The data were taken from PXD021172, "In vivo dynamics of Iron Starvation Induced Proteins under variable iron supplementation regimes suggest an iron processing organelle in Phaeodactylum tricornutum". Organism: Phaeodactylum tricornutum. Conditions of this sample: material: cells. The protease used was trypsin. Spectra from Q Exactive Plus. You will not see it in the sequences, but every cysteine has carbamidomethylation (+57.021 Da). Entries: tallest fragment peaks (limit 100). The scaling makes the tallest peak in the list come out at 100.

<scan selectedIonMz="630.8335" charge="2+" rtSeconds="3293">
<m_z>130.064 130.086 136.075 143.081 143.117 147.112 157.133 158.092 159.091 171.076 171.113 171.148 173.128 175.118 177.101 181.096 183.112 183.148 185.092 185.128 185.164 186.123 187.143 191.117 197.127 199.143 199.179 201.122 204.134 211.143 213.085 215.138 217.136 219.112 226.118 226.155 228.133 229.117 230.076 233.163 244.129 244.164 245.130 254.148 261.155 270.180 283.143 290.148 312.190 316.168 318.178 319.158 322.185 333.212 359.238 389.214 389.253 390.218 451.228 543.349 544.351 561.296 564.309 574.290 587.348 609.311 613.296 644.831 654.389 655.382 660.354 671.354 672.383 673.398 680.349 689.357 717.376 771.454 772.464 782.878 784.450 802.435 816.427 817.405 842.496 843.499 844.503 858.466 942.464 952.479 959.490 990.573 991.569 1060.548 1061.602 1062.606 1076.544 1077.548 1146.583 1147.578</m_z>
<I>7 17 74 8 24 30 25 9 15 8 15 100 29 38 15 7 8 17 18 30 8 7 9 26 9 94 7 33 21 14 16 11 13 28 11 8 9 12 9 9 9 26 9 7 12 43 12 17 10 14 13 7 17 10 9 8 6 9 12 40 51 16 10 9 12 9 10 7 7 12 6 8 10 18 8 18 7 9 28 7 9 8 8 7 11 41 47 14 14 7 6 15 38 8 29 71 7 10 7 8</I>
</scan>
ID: LSTH(ox)ELLEFR (0.40); or none of these (0.60)
Observed mass: 1259.652 Da
Ions assigned: y1-NH3 at 158.092 | a2 at 173.128 | y1 at 175.118 | b2-H2O at 183.112 | b2 at 201.122 | y2 at 322.185 | y3 at 451.228 | y4 at 564.309 | y9(2+) at 574.290 | y7-NH3 at 942.464 | y7 at 959.490 | y8 at 1060.548 | y9 at 1147.578